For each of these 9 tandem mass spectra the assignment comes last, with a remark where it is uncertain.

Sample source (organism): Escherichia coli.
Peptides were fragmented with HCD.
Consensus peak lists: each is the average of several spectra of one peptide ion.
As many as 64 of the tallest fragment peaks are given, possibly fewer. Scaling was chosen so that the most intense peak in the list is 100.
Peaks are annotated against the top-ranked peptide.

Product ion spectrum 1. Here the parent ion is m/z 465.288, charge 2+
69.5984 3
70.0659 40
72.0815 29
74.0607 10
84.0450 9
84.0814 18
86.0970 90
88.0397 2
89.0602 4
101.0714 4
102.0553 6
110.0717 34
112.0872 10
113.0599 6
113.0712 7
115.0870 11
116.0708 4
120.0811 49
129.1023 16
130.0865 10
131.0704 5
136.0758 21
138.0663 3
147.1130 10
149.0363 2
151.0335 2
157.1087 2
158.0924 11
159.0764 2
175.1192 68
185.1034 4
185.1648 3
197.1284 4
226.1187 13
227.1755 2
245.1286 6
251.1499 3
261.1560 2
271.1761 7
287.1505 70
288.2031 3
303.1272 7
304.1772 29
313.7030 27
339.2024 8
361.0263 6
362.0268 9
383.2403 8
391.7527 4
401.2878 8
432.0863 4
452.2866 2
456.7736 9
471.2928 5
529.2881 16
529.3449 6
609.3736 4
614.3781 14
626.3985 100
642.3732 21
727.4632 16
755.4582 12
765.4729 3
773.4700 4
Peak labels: y1 +R at 175.12 | y2 +I at 288.20 | y3 +I at 401.29 | y4 +Q at 529.34 | y5 +P at 626.40 | y5 2+ at 313.70 | y6 2+ +R at 391.75 | b2 +FR at 304.18 | b4 +PQ at 529.29 | b5 +I at 642.37 | b6 +I at 755.46 | y1-H2O at 157.11 | y1-NH3 at 158.09 | y2-NH3 at 271.18 | y5-NH3 at 609.37 | y6-NH3 at 765.47 | y6-NH3 2+ at 383.24 | b2-NH3 at 287.15 | a5 at 614.38 | a6 at 727.46 | prec-NH3 2+ at 456.77 | internal PQ at 226.12 | internal II at 227.18 | internal PQI at 339.20 | internal PQII at 452.29 | Imm-P at 70.07 | Imm-Q-NH3 at 84.05 | Imm-L/I at 86.10 | Imm-Q at 101.07 | Imm-R-NH3 at 112.09 | Imm-F at 120.08
Leading candidate: FRPQIIR
Chance of being right: 99%
Next best: nothing close
PTMs: none
Backbone bonds with an ion: 6 of 6

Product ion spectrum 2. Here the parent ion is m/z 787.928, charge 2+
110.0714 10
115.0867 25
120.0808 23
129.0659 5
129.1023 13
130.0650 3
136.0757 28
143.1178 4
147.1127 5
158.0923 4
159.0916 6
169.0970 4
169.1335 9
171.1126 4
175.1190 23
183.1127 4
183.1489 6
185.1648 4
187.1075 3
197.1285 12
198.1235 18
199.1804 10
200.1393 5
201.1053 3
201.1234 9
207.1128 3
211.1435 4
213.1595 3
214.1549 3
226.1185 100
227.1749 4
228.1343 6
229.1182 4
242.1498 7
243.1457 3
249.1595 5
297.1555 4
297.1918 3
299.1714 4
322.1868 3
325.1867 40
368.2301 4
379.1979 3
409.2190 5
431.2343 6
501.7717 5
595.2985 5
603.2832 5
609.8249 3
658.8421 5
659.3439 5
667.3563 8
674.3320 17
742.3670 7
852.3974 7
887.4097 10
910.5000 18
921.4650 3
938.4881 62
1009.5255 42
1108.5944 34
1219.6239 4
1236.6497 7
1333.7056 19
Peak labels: y1 +R at 175.12 | y2 +F at 322.19 | y3 +S at 409.22 | y4 +W at 595.30 | y5 +F at 742.37 | y7 +PV at 938.49 | y8 +A at 1009.53 | y9 +V at 1108.59 | y10 +Q at 1236.65 | y11 +P at 1333.71 | y11 2+ at 667.36 | b2 +GA at 129.07 | b3 +I at 242.15 | y1-NH3 at 158.09 | y7-NH3 at 921.47 | y10-NH3 at 1219.62 | y10-H2O 2+ at 609.82 | y11-NH3 2+ at 658.84 | a3 at 214.15 | internal QVA at 299.17 | internal PQV at 325.19 | Imm-F at 120.08 | Imm-W at 159.09 | y11-NH3 2+ iso1 at 659.34
Leading candidate: GAIPQVAPVFWSFR
Chance of being right: 99%
Next best: nothing close
PTMs: none
Backbone bonds with an ion: 11 of 13
Protein: Cytochrome bd-II ubiquinol oxidase subunit 1 (appC, P26459)
Residues: 378-391
Protein's organism: Escherichia coli

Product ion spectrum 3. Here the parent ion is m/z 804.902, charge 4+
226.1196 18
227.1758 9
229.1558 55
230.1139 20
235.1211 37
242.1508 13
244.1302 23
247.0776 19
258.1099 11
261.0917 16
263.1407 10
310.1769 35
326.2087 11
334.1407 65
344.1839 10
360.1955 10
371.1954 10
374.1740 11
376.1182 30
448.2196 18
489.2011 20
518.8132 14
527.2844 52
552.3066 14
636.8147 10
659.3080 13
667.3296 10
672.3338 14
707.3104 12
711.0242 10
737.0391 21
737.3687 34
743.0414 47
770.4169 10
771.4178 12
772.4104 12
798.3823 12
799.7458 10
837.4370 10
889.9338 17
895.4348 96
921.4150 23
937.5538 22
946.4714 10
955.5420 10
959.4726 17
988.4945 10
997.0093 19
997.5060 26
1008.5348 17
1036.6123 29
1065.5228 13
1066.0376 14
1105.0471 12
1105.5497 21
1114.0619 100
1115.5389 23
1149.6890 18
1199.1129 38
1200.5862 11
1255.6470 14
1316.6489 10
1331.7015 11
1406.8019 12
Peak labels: y2 +YK at 310.18 | y4 +IE at 552.31 | y5 +D at 667.33 | y15 2+ at 889.93 | y16 2+ +I at 946.47 | y17 2+ +T at 997.01 | y18 2+ +H at 1065.52 | y19 2+ +P at 1114.06 | y19 3+ at 743.04 | y21 2+ +GI at 1199.11 | y21 3+ at 799.75 | y22 2+ +I at 1255.65 | y22 3+ at 837.44 | b3 +FAD at 334.14 | b6 +MEL at 707.31 | y17-NH3 2+ at 988.49 | y19-H2O 2+ at 1105.05 | y19-NH3 2+ at 1105.55 | internal MEL at 374.17 | internal DME at 376.12 | internal DMEL at 489.20 | y17 2+ iso1 at 997.51 | y18 2+ iso1 at 1066.04
Leading candidate: FADMELIGIPHTIVLGDRNLDNDDIEYK
Chance of being right: 90%
Next best: nothing close
PTMs: none
Backbone bonds with an ion: 11 of 27
Protein: Proline--tRNA ligase (proS, P16659)
Residues: 520-547
Protein's organism: Escherichia coli

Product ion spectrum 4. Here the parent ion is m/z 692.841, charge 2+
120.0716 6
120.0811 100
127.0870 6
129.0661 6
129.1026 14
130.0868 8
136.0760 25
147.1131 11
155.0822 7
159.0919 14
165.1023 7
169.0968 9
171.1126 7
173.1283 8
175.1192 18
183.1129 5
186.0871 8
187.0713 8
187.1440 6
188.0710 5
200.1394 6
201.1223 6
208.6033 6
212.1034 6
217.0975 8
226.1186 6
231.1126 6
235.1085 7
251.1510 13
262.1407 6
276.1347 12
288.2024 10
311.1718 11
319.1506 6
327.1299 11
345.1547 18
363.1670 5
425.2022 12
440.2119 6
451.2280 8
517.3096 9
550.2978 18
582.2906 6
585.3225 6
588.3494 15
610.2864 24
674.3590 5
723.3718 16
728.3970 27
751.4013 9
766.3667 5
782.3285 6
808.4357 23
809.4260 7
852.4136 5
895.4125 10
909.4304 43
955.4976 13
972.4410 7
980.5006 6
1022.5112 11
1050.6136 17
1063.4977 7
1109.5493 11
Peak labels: y1 +K at 147.11 | y2 +D at 262.14 | y3 +Y at 425.20 | y5 +GQ at 610.29 | y6 +I at 723.37 | y7 +E at 852.41 | y8 +G at 909.43 | y9 +I at 1022.51 | y10 +S at 1109.55 | b2 +GA at 129.07 | b3 +F at 276.13 | b4 +S at 363.17 | y1-H2O at 129.10 | y1-NH3 at 130.09 | b4-H2O at 345.15 | internal IG at 171.11 | internal SI-CO at 173.13 | internal SI-H2O at 183.11 | internal GQ at 186.09 | internal GE at 187.07 | internal SI at 201.12 | internal FS-H2O at 217.10 | internal FS at 235.11 | Imm-F at 120.08 | Imm-Y at 136.08
Leading candidate: GAFSIGEIGQYDK
Chance of being right: 99%
Next best: nothing close
PTMs: none
Backbone bonds with an ion: 10 of 12

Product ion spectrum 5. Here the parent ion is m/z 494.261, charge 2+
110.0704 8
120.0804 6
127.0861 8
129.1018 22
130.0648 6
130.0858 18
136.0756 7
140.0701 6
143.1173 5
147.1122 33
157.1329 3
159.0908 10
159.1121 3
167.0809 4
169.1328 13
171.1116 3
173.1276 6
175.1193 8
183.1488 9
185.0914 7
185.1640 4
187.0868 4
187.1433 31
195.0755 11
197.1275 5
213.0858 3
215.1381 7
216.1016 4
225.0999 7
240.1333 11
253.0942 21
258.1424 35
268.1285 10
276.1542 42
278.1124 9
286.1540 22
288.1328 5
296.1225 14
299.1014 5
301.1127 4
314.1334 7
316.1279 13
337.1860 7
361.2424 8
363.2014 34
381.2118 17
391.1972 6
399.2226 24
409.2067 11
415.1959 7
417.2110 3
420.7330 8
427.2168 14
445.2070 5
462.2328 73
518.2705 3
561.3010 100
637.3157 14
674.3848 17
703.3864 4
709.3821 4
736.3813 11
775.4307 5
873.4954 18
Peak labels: y1 +K at 147.11 | y2 +E at 276.15 | y3 +W at 462.23 | y4 +V at 561.30 | y5 +I at 674.38 | y6 +T at 775.43 | b2 +E(pyro)T at 213.09 | b3 +T at 314.13 | b4 +I at 427.22 | y1-H2O at 129.10 | y1-NH3 at 130.09 | y2-H2O at 258.14 | y3-NH3 at 445.21 | b2-H2O at 195.08 | b3-H2O at 296.12 | b4-H2O at 409.21 | a2 at 185.09 | a4 at 399.22 | internal TI-CO at 187.14 | internal TI-H2O at 197.13 | internal TI at 215.14 | internal VW at 286.15 | internal WE-CO at 288.13 | internal WE at 316.13 | internal VWE at 415.20 | Imm-W at 159.09
Leading candidate: E(pyro)TTIVWEK
Chance of being right: 99%
Next best: nothing close
PTMs: cyclisation to pyroglutamate on E1
Backbone bonds with an ion: 6 of 7
Protein: Glycerol kinase (glpK, P0A6F3)
Residues: 85-92
Protein's organism: Escherichia coli

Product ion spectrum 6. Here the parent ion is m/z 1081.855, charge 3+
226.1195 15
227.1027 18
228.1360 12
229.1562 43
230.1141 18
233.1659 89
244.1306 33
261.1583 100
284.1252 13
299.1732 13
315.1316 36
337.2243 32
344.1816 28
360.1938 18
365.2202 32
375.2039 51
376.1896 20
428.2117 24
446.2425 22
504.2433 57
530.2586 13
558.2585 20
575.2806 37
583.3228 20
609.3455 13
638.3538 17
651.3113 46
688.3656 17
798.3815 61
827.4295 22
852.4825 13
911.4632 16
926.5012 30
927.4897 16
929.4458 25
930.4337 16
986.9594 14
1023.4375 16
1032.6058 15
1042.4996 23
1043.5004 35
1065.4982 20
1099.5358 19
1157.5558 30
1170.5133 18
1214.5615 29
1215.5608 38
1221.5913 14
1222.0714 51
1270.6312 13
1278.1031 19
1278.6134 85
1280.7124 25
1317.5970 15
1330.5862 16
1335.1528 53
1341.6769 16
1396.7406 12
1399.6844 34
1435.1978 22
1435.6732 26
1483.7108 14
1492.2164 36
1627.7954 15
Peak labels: y3 +DNK at 376.19 | y5 +GA at 504.24 | y6 +F at 651.31 | y7 +F at 798.38 | y8 +I at 911.46 | y9 +M at 1042.50 | y10 +D at 1157.56 | y11 +G at 1214.56 | y17 2+ at 929.45 | y18 2+ +D at 986.96 | y19 2+ +L at 1043.50 | y22 2+ +EDI at 1222.07 | y23 2+ +I at 1278.61 | y24 2+ +I at 1335.15 | y25 2+ +E at 1399.68 | y26 2+ +A at 1435.20 | b2 +FL at 261.16 | b3 +N at 375.20 | b4 +A at 446.24 | b5 +E at 575.28 | b6 +I at 688.37 | b27 2+ at 1492.22 | y2-NH3 at 244.13 | b5-NH3 at 558.26 | b27-NH3 2+ at 1483.71 | a2 at 233.17 | internal LN at 228.14 | internal LNA at 299.17 | internal NAE at 315.13 | internal LNAE at 428.21 | y11 iso1 at 1215.56
Leading candidate: FLNAEIIEDILDRTAAQ(deam)DGDMIFFGADNK
Chance of being right: 99%
Next best: nothing close
PTMs: deamidation on Q17
Backbone bonds with an ion: 18 of 28
Protein: Aspartate--tRNA ligase (aspS, P21889)
Residues: 371-399
Protein's organism: Escherichia coli

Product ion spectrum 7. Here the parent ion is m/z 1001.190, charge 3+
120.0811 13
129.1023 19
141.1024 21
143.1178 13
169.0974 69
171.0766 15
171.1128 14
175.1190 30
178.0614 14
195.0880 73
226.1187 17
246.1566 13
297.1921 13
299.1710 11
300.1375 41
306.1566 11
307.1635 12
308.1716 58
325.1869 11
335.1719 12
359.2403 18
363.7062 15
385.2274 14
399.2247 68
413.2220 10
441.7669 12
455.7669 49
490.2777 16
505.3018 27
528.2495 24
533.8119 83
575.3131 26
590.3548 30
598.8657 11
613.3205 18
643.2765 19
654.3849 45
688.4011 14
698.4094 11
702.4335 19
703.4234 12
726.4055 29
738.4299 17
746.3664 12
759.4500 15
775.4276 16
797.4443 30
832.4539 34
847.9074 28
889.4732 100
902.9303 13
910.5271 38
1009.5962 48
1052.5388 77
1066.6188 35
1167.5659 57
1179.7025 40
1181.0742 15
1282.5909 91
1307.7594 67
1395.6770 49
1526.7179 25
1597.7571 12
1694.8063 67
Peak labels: y1 +R at 175.12 | y2 +A at 246.16 | y3 +L at 359.24 | y5 +SE at 575.31 | y6 +L at 688.40 | y7 +S at 775.43 | y8 +G at 832.45 | y9 +G at 889.47 | y10 +Y at 1052.54 | y11 +D at 1167.57 | y12 +D at 1282.59 | y13 +L at 1395.68 | y14 +M at 1526.72 | y15 +A at 1597.76 | y16 +P at 1694.81 | y16 2+ at 847.91 | b2 +GH at 195.09 | b3 +L at 308.17 | b6 +PAH at 613.32 | b6 2+ at 307.16 | b7 +I at 726.41 | b7 2+ at 363.71 | b8 +A at 797.44 | b8 2+ at 399.22 | b9 +L at 910.53 | b9 2+ at 455.77 | b10 +V at 1009.60 | b10 2+ at 505.30 | b11 +G at 1066.62 | b11 2+ at 533.81 | b12 +L at 1179.70 | b12 2+ at 590.35 | b13 +Q at 1307.76 | b13 2+ at 654.38 | b15 2+ +PA at 738.43 | y17-H2O 2+ at 902.93 | a7 at 698.41 | internal PA-CO at 141.10 | internal GL-CO at 143.12 | internal PA at 169.10 | internal GL at 171.11 | internal QP at 226.12 | internal GLQ at 299.17 | internal PAM at 300.14 | internal PAH at 306.16 | internal PAML at 413.22 | internal PAHIA at 490.28 | internal PAMLD at 528.25 | internal PAMLDD at 643.28
Leading candidate: GHLPAHIALVGLQPAMLDDYGGSLSELAR
Chance of being right: 99%
Next best: nothing close
PTMs: none
Backbone bonds with an ion: 24 of 28
Protein: Hydrogenase 1 maturation protease (hyaD, P19930)
Residues: 111-139
Protein's organism: Escherichia coli

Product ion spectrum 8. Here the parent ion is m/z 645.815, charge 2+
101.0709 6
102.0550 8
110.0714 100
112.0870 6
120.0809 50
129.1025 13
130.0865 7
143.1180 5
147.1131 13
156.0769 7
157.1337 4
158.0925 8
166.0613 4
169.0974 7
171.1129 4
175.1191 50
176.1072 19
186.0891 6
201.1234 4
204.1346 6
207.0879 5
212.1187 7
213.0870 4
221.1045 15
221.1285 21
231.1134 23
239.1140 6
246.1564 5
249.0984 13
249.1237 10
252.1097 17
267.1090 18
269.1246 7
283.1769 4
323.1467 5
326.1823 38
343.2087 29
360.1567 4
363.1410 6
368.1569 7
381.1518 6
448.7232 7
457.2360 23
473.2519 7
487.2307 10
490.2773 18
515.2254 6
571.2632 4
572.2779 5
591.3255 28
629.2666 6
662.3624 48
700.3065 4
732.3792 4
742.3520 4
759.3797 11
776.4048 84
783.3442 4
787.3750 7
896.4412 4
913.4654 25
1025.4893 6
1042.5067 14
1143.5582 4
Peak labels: y1 +R at 175.12 | y2 +A at 246.16 | y3 +P at 343.21 | y4 +F at 490.28 | y5 +T at 591.33 | y6 +A at 662.36 | y7 +N at 776.40 | y8 +H at 913.47 | y8 2+ at 457.24 | y9 +E at 1042.51 | y10 +T at 1143.56 | y10 2+ at 572.28 | b2 +FT at 249.12 | b4 +EH at 515.23 | b5 +N at 629.27 | b6 +A at 700.31 | y1-NH3 at 158.09 | y3-NH3 at 326.18 | y4-NH3 at 473.25 | y7-NH3 at 759.38 | y8-NH3 at 896.44 | y8-NH3 2+ at 448.72 | y9-NH3 at 1025.49 | b2-H2O at 231.11 | b3-H2O at 360.16 | b7-H2O at 783.34 | a2 at 221.13 | a4 at 487.23 | internal PA at 169.10 | internal NA at 186.09 | internal EH-CO at 239.11 | internal EH-H2O at 249.10 | internal HN at 252.11 | internal EH at 267.11 | internal HNA at 323.15 | internal EHN-H2O at 363.14 | internal TEH at 368.16 | internal EHN at 381.15 | Imm-E at 102.06 | Imm-H at 110.07 | Imm-R-NH3 at 112.09 | Imm-F at 120.08
Leading candidate: FTEHNATFPAR
Chance of being right: 99%
Next best: nothing close
PTMs: none
Backbone bonds with an ion: 10 of 10
Protein: 2-iminobutanoate/2-iminopropanoate deaminase (ridA, P0AF93)
Residues: 95-105
Protein's organism: Escherichia coli

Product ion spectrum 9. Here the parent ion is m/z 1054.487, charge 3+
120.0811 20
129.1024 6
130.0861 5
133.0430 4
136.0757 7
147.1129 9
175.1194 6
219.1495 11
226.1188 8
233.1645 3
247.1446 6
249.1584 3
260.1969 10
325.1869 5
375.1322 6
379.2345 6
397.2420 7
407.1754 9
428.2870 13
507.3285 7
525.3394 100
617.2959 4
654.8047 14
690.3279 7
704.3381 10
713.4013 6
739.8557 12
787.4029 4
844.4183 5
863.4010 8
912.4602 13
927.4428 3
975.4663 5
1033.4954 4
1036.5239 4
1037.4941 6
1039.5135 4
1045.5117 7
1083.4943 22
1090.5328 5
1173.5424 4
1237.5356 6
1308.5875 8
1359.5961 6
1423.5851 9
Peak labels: y1 +K at 147.11 | y2 +L at 260.20 | y4 +PA at 428.29 | y5 +P at 525.34 | y7 +GM at 713.40 | y9 +M(ox)D at 975.47 | y11 +DM(ox) at 1237.54 | y13 +DA at 1423.59 | b2 +FV at 247.14 | b3 +C(cam) at 407.18 | b9 at 1083.49 | b11 2+ +PQ at 654.80 | b12 2+ +V at 704.34 | b13 2+ +A at 739.86 | b16 2+ +FID at 927.44 | y1-H2O at 129.10 | y1-NH3 at 130.09 | y11-CH4SO at 1173.54 | y13-CH4SO at 1359.60 | a2 at 219.15 | internal PQ at 226.12 | internal PQV at 325.19 | internal C(cam)VD at 375.13 | internal PPAL at 379.23 | Imm-F at 120.08 | Imm-C(cam) at 133.04
Leading candidate: FVC(cam)VDPHDIPQVAFIDADM(ox)M(ox)DGMPPALK
Chance of being right: 75%
Next best: FVC(cam)VDPHDIPQVAFIDADM(ox)MDGM(ox)PPALK 20%
Too few site-determining ions to place the modification firmly.
Protein: Lactaldehyde reductase (fucO, P0A9S1)
Residues: 162-189
Protein's organism: Escherichia coli